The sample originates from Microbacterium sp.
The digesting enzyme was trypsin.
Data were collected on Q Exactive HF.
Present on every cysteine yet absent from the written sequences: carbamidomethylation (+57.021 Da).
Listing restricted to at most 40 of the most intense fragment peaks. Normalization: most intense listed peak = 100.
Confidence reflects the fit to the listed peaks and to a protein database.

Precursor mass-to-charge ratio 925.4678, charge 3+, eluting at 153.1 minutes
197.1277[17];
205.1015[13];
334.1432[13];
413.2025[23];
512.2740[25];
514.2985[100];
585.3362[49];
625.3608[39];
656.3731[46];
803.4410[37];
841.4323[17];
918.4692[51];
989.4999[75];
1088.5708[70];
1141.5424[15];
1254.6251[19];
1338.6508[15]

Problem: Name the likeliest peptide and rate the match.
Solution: PVTDVITDADNLTMTVVADFAAPIER [very strong, 99%]

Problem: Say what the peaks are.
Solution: [(197.13, "b2"), (334.14, "TMT internal"), (413.20, "b4"), (512.27, "b5"), (514.30, "y4"), (585.34, "y5"), (625.36, "b6"), (656.37, "y6"), (803.44, "y7"), (841.43, "b8"), (918.47, "y8"), (989.50, "y9"), (1088.57, "y10"), (1141.54, "b11"), (1254.63, "b12"), (1338.65, "b13-NH3")]